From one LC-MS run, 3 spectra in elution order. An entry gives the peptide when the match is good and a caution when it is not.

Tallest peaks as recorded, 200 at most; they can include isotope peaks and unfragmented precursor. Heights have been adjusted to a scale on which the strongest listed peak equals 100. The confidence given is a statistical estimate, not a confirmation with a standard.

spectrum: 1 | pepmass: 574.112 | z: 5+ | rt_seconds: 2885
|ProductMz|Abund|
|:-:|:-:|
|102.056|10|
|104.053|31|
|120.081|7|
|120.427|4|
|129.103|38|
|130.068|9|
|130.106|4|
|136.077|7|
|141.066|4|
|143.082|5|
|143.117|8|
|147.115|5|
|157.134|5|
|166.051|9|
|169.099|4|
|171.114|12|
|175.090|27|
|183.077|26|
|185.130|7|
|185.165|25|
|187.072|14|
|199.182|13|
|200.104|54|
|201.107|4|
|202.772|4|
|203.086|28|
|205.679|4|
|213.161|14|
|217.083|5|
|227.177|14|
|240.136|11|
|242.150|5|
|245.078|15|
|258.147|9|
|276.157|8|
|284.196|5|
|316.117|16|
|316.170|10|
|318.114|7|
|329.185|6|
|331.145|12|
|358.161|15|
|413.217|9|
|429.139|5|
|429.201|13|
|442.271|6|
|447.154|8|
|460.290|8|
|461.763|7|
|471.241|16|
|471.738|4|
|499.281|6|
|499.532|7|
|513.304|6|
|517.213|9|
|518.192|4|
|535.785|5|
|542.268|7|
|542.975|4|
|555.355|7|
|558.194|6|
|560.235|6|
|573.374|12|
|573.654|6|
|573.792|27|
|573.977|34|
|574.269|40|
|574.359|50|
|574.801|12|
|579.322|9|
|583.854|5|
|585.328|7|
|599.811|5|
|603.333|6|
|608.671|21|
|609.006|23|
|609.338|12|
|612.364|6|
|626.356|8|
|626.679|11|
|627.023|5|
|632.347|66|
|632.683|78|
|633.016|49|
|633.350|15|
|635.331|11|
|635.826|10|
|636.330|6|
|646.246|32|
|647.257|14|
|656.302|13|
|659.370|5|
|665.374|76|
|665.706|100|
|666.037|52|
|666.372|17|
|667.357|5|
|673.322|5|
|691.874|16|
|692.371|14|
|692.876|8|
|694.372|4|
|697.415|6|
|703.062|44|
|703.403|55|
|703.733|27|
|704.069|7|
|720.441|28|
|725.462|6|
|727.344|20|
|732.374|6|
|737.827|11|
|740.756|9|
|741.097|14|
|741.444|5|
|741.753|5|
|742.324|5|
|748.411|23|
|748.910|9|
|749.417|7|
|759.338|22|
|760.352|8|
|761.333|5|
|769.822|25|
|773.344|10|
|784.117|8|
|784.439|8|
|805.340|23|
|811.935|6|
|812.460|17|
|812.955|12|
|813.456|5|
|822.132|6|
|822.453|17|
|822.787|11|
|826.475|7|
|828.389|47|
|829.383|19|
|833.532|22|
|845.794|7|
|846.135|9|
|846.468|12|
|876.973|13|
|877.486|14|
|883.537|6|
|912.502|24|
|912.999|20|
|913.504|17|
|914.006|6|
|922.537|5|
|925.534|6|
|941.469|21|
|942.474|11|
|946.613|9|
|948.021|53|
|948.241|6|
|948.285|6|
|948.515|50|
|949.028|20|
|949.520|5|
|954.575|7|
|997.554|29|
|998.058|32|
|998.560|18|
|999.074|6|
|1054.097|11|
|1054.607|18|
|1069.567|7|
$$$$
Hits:
1) AQMADEIIVAAEKLLAEKLTANEHEK with an M+1 precursor	secure, 99%
Organism: Nitratidesulfovibrio vulgaris
Fragment annotation:
102.056 → immonium E
104.053 → immonium M
129.103 → y_1-H2O
130.068 → y_2-NH3^2
130.106 → y_1-H2O isotope
143.082 → int. AA
143.117 → int. VA-CO
147.115 → y_1
157.134 → int. LA-CO
171.114 → int. VA
175.090 → int. MA-CO
183.077 → b_2-NH3
185.130 → int. LA
185.165 → int. IV-CO
187.072 → int. AD
199.182 → int. II-CO
200.104 → b_2
201.107 → b_2 isotope
203.086 → int. MA
213.161 → int. IV
217.083 → int. DE-CO
227.177 → int. II
242.150 → int. VAA
245.078 → int. DE
258.147 → y_2-H2O
276.157 → y_2
284.196 → int. IVA
316.117 → int. ADE
318.114 → int. MAD
329.185 → int. AEK
331.145 → b_3
358.161 → int. DEI
413.217 → y_3
429.201 → int. ADEI
442.271 → int. AEKL
447.154 → int. MADE
471.241 → y_8^2
471.738 → y_8^2 isotope
499.281 → y_13^3
517.213 → b_5
542.268 → y_4
599.811 → y_10^2
608.671 → y_16^3
609.006 → y_16^3 isotope
609.338 → y_16^3 2nd isotope
632.347 → y_17^3
632.683 → y_17^3 isotope
633.016 → y_17^3 2nd isotope
633.350 → y_17^3 3rd isotope
635.331 → y_11^2
646.246 → b_6
656.302 → y_5
665.374 → y_18^3
665.706 → y_18^3 isotope
666.037 → y_18^3 2nd isotope
666.372 → y_18^3 3rd isotope
691.874 → y_12^2
692.371 → y_12^2 isotope
692.876 → y_12^2 2nd isotope
703.062 → y_19^3
703.403 → y_19^3 isotope
703.733 → y_19^3 2nd isotope
704.069 → y_19^3 3rd isotope
727.344 → y_6
740.756 → y_20^3
748.411 → y_13^2
748.910 → y_13^2 isotope
749.417 → y_13^2 2nd isotope
759.338 → b_7
812.460 → y_14^2
812.955 → y_14^2 isotope
813.456 → y_14^2 2nd isotope
828.389 → y_7
845.794 → y_23^3
846.135 → y_23^3 isotope
846.468 → y_23^3 2nd isotope
876.973 → y_15^2
912.502 → y_16^2
912.999 → y_16^2 isotope
913.504 → y_16^2 2nd isotope
914.006 → y_16^2 3rd isotope
941.469 → y_8
942.474 → y_8 isotope
948.021 → y_17^2
948.515 → y_17^2 isotope
997.554 → y_18^2
998.058 → y_18^2 isotope
998.560 → y_18^2 2nd isotope
1054.097 → y_19^2
1054.607 → y_19^2 isotope
1069.567 → y_9

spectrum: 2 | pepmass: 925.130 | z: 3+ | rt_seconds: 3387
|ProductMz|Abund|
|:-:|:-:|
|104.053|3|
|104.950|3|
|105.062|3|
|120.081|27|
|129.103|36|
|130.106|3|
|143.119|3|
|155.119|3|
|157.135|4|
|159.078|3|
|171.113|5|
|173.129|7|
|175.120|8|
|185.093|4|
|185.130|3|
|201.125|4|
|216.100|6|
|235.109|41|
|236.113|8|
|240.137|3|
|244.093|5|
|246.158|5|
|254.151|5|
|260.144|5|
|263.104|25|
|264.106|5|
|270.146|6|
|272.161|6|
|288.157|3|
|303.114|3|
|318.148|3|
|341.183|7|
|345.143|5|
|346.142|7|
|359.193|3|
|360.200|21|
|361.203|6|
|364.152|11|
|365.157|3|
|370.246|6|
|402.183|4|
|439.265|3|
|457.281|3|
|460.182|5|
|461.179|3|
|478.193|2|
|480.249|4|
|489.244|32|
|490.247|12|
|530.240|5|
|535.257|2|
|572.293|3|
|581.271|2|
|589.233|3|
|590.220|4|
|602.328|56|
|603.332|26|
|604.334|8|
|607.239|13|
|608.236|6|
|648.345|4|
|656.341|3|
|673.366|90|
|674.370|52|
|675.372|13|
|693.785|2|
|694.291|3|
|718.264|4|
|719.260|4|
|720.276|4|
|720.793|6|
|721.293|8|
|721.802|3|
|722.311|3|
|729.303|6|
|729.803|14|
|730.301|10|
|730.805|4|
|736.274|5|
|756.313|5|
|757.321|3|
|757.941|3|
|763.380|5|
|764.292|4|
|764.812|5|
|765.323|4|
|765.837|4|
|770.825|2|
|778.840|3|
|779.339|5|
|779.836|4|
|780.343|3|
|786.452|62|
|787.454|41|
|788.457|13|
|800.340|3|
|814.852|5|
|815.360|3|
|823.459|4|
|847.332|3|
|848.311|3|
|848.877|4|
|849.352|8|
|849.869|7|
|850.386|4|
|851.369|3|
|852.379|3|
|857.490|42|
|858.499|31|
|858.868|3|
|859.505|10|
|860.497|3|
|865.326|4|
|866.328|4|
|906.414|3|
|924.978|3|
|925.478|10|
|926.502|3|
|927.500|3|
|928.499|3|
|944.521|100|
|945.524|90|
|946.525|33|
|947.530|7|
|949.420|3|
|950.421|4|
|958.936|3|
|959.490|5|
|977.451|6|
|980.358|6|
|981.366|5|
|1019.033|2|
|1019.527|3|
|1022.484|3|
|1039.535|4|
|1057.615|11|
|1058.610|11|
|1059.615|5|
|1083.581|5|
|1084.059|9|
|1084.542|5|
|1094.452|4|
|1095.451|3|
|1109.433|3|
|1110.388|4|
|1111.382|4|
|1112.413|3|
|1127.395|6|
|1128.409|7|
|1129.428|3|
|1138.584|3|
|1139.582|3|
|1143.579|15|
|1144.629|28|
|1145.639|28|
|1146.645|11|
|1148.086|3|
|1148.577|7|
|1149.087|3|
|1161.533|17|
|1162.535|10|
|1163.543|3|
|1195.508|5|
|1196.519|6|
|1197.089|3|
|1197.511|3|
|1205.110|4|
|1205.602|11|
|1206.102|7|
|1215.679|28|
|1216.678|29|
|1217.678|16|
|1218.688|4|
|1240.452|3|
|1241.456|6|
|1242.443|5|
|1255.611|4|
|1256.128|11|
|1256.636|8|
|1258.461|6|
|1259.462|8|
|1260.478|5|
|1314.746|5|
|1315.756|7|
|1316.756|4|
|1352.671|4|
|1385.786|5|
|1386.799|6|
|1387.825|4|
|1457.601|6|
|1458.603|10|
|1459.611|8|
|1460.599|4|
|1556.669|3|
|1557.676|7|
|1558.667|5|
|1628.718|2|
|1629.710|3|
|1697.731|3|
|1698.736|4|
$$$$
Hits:
1) DFTNEEEDFMKAVASISAIAIENAR with an M+2 precursor	probable, 90%
Organism: Nitratidesulfovibrio vulgaris
Fragment annotation:
104.053 → immonium M
120.081 → immonium F
143.119 → int. AV-CO
157.135 → int. AI-CO
159.078 → int. AS
171.113 → int. AV
173.129 → int. SI-CO
175.120 → y_1
185.130 → int. AI
201.125 → int. SI
216.100 → int. TN
235.109 → a_2
236.113 → a_2 isotope
244.093 → int. NE
246.158 → y_2
254.151 → int. ASI-H2O
260.144 → int. MK
263.104 → b_2
264.106 → b_2 isotope
270.146 → int. SIS-H2O
272.161 → int. ASI
288.157 → int. SIS
345.143 → int. TNE
346.142 → b_3-H2O
359.193 → int. ASIS
360.200 → y_3
361.203 → y_3 isotope
364.152 → b_3
365.157 → b_3 isotope
370.246 → int. KAVA
460.182 → b_4-H2O
478.193 → b_4
489.244 → y_4
490.247 → y_4 isotope
589.233 → b_5-H2O
602.328 → y_5
603.332 → y_5 isotope
604.334 → y_5 2nd isotope
607.239 → b_5
608.236 → b_5 isotope
656.341 → y_6-NH3
673.366 → y_6
674.370 → y_6 isotope
675.372 → y_6 2nd isotope
693.785 → b_11^2
694.291 → b_11^2 isotope
720.793 → b_12-NH3^2
721.293 → b_12-NH3^2 isotope
729.303 → b_12^2
729.803 → b_12^2 isotope
730.301 → b_12^2 2nd isotope
730.805 → b_12^2 3rd isotope
778.840 → b_13^2
779.339 → b_13^2 isotope
779.836 → b_13^2 2nd isotope
780.343 → b_13^2 3rd isotope
786.452 → y_7
787.454 → y_7 isotope
788.457 → y_7 2nd isotope
849.352 → b_15-NH3^2
857.490 → y_8
858.499 → y_8 isotope
859.505 → y_8 2nd isotope
865.326 → b_7
866.328 → b_7 isotope
927.500 → y_9-NH3
928.499 → y_9-NH3 isotope
944.521 → y_9
945.524 → y_9 isotope
946.525 → y_9 2nd isotope
947.530 → y_9 3rd isotope
949.420 → b_17-NH3^2
980.358 → b_8
981.366 → b_8 isotope
1057.615 → y_10
1058.610 → y_10 isotope
1059.615 → y_10 2nd isotope
1110.388 → b_9-NH3
1144.629 → y_11
1145.639 → y_11 isotope
1146.645 → y_11 2nd isotope
1215.679 → y_12
1216.678 → y_12 isotope
1217.678 → y_12 2nd isotope
1218.688 → y_12 3rd isotope
1240.452 → b_10-H2O
1241.456 → b_10-H2O isotope
1258.461 → b_10
1259.462 → b_10 isotope
1314.746 → y_13
1315.756 → y_13 isotope
1316.756 → y_13 2nd isotope
1385.786 → y_14
1386.799 → y_14 isotope
1457.601 → b_12
1458.603 → b_12 isotope
1459.611 → b_12 2nd isotope
1556.669 → b_13
1557.676 → b_13 isotope
1558.667 → b_13 2nd isotope

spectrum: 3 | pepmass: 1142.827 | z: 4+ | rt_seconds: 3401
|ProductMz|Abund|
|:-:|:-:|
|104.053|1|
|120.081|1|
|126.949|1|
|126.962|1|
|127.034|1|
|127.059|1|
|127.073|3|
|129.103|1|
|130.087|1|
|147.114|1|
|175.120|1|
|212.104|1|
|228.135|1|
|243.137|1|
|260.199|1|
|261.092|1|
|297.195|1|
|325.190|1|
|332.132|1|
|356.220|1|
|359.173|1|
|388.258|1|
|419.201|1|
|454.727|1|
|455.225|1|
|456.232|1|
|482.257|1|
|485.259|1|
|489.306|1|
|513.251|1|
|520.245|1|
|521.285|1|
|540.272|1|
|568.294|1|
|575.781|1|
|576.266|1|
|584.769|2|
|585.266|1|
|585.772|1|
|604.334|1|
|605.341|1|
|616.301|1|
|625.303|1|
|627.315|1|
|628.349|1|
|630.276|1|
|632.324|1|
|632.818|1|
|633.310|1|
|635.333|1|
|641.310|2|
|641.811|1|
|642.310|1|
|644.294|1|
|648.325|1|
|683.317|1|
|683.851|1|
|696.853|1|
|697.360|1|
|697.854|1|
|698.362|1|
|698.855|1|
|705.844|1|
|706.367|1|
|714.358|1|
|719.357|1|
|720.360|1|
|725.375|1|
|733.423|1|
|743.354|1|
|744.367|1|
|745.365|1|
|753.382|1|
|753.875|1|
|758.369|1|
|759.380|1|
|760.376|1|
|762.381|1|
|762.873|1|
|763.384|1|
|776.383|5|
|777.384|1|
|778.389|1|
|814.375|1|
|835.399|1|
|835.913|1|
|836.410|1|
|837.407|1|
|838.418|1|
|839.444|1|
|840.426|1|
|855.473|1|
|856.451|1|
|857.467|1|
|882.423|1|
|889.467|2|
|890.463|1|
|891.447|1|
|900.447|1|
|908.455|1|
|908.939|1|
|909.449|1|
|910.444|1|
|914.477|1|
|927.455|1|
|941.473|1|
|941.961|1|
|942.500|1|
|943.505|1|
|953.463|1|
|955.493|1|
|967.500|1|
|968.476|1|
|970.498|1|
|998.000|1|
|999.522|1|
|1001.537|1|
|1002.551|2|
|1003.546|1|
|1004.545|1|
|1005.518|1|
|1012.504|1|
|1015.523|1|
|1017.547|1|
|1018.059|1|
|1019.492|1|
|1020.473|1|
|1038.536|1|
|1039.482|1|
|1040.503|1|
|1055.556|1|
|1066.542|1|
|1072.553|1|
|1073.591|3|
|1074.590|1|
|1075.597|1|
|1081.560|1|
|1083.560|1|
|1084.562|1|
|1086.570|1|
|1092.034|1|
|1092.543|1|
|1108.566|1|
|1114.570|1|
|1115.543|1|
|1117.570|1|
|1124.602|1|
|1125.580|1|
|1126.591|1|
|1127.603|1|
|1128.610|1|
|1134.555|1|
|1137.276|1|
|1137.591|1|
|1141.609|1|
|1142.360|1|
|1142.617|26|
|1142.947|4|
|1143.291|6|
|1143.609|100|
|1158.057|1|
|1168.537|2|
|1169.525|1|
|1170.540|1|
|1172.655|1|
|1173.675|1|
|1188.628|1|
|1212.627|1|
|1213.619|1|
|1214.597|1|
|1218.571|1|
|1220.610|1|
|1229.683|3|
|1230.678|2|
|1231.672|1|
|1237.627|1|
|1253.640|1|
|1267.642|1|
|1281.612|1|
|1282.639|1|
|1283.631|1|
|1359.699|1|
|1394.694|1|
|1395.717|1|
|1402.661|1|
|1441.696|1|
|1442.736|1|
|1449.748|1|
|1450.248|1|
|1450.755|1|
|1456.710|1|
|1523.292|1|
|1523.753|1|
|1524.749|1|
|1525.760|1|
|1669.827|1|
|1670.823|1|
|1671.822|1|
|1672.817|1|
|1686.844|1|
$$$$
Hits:
1) YIMDAKTEQ(deam)SILELTNSLNISHEFIDVNLNPIFEDTKSGK	uncertain, 50%
Fragment annotation:
104.053 → immonium M
120.081 → immonium F
129.103 → y_1-H2O
130.087 → y_1-NH3
147.114 → y_1
456.232 → y_8^2
521.285 → y_14^3
584.769 → b_10^2
585.266 → b_10^2 isotope
585.772 → b_10^2 2nd isotope
635.333 → y_6
641.310 → b_11^2
641.811 → b_11^2 isotope
642.310 → b_11^2 2nd isotope
697.854 → b_12^2
753.382 → b_13-H2O^2
762.381 → b_13^2
1083.560 → b_19^2
1168.537 → b_10
1281.612 → b_11
1394.694 → b_12
1523.292 → y_27^2
1523.753 → b_13
1524.749 → b_13 isotope
1525.760 → b_13 2nd isotope

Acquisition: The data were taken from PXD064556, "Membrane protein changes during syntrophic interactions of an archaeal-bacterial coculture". Organisms in this study: Nitratidesulfovibrio vulgaris str. Hildenborough and Methanococcus maripaludis S2. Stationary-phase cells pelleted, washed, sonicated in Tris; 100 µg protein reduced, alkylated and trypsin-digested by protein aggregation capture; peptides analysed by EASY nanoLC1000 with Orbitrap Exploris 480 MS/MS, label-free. The sample: material: whole cells; medium: CCMA medium, anaerobic, 37 °C; time: stationary phase. Protease for the digest: trypsin. Run on Orbitrap Exploris 480, fragmented with HCD.